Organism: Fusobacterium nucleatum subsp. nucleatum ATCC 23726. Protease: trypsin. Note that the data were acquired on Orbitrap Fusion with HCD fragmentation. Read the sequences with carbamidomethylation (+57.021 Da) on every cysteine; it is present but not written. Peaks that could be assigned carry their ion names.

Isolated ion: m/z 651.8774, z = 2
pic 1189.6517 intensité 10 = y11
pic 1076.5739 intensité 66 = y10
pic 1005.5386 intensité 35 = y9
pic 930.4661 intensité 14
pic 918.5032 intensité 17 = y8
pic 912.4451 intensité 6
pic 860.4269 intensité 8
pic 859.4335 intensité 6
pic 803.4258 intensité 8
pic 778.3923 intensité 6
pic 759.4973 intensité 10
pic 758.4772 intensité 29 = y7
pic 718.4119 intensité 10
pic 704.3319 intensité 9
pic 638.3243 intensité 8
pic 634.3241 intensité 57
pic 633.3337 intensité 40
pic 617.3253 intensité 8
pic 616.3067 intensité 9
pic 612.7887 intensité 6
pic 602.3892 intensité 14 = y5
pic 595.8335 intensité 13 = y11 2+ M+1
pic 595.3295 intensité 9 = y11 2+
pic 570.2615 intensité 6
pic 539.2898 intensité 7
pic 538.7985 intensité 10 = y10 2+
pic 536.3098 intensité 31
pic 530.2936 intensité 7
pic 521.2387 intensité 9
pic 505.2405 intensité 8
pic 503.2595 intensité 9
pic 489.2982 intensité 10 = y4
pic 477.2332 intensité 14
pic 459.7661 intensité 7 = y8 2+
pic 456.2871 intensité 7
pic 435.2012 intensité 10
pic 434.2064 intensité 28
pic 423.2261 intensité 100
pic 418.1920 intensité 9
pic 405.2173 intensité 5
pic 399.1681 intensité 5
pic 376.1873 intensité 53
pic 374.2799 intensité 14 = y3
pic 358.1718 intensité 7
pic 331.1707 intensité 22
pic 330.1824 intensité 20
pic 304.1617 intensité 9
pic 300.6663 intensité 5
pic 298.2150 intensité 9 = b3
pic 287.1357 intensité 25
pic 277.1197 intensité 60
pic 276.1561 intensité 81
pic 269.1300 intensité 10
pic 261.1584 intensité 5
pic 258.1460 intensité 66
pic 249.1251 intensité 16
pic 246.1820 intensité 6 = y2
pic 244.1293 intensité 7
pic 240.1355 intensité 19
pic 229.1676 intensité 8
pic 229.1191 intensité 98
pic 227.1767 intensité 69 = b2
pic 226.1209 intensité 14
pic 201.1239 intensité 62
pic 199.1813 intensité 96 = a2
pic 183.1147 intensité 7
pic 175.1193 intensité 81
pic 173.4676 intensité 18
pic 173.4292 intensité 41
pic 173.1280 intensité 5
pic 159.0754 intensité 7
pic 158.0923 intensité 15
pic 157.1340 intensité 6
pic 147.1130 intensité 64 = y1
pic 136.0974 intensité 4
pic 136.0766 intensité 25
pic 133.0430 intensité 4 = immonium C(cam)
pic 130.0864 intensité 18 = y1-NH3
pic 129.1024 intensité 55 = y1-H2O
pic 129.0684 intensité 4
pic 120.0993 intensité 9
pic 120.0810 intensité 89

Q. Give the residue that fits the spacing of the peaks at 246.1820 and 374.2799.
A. For a gap of 128.0979, the match is lysine (K), with residue mass 128.0950.

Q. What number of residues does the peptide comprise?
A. It has 12 residues.

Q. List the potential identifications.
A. ILASCGVLDKVK 99%

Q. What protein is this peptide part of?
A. Alcohol dehydrogenase, iron-dependent (HMPREF0397_0443, D5RB58), residues 39 to 50.

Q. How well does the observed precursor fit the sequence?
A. Compared with the calculated m/z (651.8761), the error amounts to +1.9 ppm.

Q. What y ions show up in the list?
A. y1, y2, y3, y4, y5, y7, y8, y9, y10 and y11.

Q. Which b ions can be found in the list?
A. b2 and b3.